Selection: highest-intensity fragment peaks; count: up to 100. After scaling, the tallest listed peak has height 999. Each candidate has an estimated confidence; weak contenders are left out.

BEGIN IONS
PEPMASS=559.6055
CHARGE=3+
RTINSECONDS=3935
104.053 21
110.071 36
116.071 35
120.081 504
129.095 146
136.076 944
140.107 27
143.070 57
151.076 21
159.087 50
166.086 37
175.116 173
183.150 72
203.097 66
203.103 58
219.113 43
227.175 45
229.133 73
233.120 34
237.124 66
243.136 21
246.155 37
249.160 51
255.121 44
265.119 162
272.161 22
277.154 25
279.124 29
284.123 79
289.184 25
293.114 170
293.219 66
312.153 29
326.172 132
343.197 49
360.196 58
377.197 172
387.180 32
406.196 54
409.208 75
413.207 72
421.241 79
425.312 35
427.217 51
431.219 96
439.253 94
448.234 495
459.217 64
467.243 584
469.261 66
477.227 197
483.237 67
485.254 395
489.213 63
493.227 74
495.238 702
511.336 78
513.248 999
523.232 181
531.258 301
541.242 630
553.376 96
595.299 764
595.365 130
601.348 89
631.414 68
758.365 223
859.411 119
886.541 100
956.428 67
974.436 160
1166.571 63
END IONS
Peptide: YELSPLDTYFAMAR
ID confidence: near certain
Alternative assignments: none close
Calculated mass: 1675.7916 Da | Matched intensity: 40% | Bonds covered: 11 of 13 | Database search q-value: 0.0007 | Residues the ladder does not order: Y1-E2, P5-L6
Annotated peaks: 104.053 immonium M | 120.081 immonium F | 136.076 immonium Y | 175.116 y1 | 229.133 y2-NH3 | 246.155 y2 | 265.119 a2 | 293.114 b2 | 326.172 PLD internal | 377.197 y3 | 406.196 b3 | 427.217 ELSP internal | 448.234 y4 | 493.227 b4 | 595.299 y5 | 758.365 y6 | 859.411 y7 | 956.428 y8-H2O | 974.436 y8 | 1166.571 y10-H2O

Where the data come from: Proteolysis was carried out with trypsin.